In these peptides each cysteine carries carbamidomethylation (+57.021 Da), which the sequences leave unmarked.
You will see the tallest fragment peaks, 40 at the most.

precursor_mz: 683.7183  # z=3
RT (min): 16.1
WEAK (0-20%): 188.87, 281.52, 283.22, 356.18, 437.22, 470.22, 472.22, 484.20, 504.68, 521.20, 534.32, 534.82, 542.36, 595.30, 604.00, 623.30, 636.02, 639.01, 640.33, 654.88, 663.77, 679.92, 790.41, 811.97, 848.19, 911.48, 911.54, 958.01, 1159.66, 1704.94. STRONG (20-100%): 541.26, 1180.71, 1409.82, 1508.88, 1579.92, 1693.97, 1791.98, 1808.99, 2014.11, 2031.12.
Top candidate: [+27.9949]-VLDNAVTQIRPLQQQGIK
Estimated confidence: strong
Close rivals: none close
Molecular formula: C89H153N27O28
Theoretical neutral mass: 2048.1378 Da
Precursor mass error: -2.3 ppm
Intensity explained: 78%
Bond coverage: 9 of 17
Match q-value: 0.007
Observed mass: 2048.133 Da
Annotation: b3 356.18 | b4 470.22 | y9(2+) 534.32 | b5 541.26 | b6-NH3 623.30 | b6 640.33 | y11(2+) 654.88 | y8 911.54 | y10 1180.71 | y12 1409.82 | y13 1508.88 | y14 1579.92 | y15 1693.97 | y16-NH3 1791.98 | y16 1808.99

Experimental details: The proteins had been digested by trypsin. For these measurements the instrument was timsTOF Pro and fragmentation was done by CID.